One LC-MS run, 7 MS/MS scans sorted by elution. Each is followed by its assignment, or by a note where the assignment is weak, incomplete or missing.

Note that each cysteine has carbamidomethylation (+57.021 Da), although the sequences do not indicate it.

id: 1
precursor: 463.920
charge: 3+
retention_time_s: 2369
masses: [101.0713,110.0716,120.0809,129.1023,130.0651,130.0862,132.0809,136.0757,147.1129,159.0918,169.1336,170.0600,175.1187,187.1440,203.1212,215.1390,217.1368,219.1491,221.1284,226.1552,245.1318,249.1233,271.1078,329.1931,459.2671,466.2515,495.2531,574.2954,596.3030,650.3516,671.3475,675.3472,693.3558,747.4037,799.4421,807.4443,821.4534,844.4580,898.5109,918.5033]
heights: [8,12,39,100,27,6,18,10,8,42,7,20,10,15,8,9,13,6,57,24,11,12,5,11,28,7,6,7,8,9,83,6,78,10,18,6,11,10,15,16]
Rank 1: WTIAPKPTNFSK [0.90]
Peak annotations: 147.1129 y1+ +K | 495.2531 y4+ +NFS | 596.3030 y5+ +T | 693.3558 y6+ +P | 821.4534 y7+ +K | 918.5033 y8+ +P | 129.1023 y1-H2O+ | 130.0862 y1-NH3+ | 675.3472 y6-H2O+ | 120.0809 imm F | 159.0918 imm W

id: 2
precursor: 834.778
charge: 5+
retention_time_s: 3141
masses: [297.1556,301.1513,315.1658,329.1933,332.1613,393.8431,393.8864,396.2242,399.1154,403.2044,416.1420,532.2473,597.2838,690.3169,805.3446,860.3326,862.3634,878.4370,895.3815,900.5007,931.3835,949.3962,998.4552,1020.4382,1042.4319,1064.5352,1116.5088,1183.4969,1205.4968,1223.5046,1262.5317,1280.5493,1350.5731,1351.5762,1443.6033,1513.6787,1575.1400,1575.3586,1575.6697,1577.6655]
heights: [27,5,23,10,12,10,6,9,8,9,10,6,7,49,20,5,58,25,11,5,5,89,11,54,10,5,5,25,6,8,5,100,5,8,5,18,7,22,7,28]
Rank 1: YLVNTVLTEDEAKADAAEHM[Oxidation]YPDGPDDNGNM[Oxidation]FERPGR [0.60]
Peak annotations: 329.1933 y3+ +PGR | 597.2838 y10++ | 1577.6655 y14+ | 895.3815 y16++ +PD | 1183.4969 y20++ | 1513.6787 y14-CH4SO+

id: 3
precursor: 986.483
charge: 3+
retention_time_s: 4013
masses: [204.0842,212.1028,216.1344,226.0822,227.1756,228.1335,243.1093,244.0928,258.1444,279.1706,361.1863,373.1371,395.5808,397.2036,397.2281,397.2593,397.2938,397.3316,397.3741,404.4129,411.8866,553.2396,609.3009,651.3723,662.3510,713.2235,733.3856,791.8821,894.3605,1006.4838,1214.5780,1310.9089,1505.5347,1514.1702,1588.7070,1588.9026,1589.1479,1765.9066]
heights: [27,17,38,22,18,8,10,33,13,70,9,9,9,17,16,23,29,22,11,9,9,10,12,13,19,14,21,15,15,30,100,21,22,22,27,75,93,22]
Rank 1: SKGFELASADHAPNILNQDENEGQILF [0.90]
Peak annotations: 279.1706 y2+ +LF | 216.1344 b2+ +SK | 662.3510 b6+ | 733.3856 b7+ +A | 1006.4838 b10+ +SAD | 1214.5780 b12+ +HA | 373.1371 int(QDE)

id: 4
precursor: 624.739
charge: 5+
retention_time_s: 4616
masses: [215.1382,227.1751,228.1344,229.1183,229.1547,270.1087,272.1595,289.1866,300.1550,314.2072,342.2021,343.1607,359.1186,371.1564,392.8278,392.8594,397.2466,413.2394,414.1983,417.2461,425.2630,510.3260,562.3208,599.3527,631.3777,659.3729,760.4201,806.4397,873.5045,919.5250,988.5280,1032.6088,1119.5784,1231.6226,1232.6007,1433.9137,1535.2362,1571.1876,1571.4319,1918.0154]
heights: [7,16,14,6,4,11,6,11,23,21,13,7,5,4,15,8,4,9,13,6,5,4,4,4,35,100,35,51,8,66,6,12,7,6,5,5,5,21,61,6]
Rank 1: INDAIKGPYFTGPDVSLADLILFPHLHR [0.90]
Peak annotations: 425.2630 y3+ +LHR | 562.3208 y4+ +H | 659.3729 y5+ +P | 806.4397 y6+ +F | 919.5250 y7+ +L | 1032.6088 y8+ +I | 228.1344 b2+ +IN | 343.1607 b3+ +D | 414.1983 b4+ +A | 1119.5784 b10+ | 227.1751 int(LI) | 229.1183 int(DL) | 270.1087 int(GPD) | 272.1595 int(SLA) | 300.1550 int(DAI) | 342.2021 int(DLI) | 371.1564 int(TGPD) | 413.2394 int(LADL)
Further peaks fit a co-eluting peptide: SLLITINEDLETLQAAK, charge 3, m/z 624.68; its peaks: 289.1866 y3+ | 314.2072 b3+ | 417.2461 y4+ | 631.3777 y6+ | 760.4201 y7+ | 873.5045 y8+ | 988.5280 y9+ | 1231.6226 y11+

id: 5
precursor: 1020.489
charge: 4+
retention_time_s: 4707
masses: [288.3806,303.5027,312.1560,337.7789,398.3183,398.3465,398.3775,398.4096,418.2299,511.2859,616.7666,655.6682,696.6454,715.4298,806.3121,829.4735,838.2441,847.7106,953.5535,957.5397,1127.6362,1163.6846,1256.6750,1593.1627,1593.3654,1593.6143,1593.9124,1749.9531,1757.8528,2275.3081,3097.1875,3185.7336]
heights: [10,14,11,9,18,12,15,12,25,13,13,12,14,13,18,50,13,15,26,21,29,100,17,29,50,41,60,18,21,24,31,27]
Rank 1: VTECDVVNNYGFVHMEKESEAEAAIEGLQNAILDGVK [0.60]
Peak annotations: 418.2299 y4+ | 715.4298 y7+ +AIL | 829.4735 y8+ +N | 957.5397 y9+ +Q | 1127.6362 y11+ +GL | 1256.6750 y12+ +E | 312.1560 b3-H2O+

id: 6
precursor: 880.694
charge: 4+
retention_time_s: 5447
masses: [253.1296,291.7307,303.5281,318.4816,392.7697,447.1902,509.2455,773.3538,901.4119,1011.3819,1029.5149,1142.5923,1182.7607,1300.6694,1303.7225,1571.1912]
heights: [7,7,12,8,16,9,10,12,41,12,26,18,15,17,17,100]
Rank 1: DVPAYDLENTRDGWLTIFLSALKQTYGYGGR [0.60]
Peak annotations: 509.2455 y5+ | 773.3538 y7+ +TY | 901.4119 y8+ +Q | 1029.5149 y9+ +K | 1142.5923 y10+ +L | 1300.6694 y12+ +SA

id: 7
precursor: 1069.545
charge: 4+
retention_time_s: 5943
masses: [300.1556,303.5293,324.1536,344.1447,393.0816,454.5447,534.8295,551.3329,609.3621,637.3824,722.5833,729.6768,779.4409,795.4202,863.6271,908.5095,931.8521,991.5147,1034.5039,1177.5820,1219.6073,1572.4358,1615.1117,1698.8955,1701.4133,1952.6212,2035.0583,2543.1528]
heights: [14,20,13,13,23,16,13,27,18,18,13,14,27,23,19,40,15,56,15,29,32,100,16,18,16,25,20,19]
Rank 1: IADLDPLGILSADLDDSIPPELSLSFYNLGEPDLDKTFR [0.60]
Peak annotations: 551.3329 y4+ | 779.4409 y6+ +LD | 991.5147 y8+ +PD | 1177.5820 y10+ +GE | 1219.6073 y21++ | 300.1556 b3+ +IAD | 795.4202 b8+ | 908.5095 b9+ +I | 324.1536 int(PPE) | 344.1447 int(DLD)

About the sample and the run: Organism(s): Schistosoma mansoni. Sample details: material: esophageal fragment; time: adult, 45 days after mouse infection. Peptides were generated by digestion with trypsin.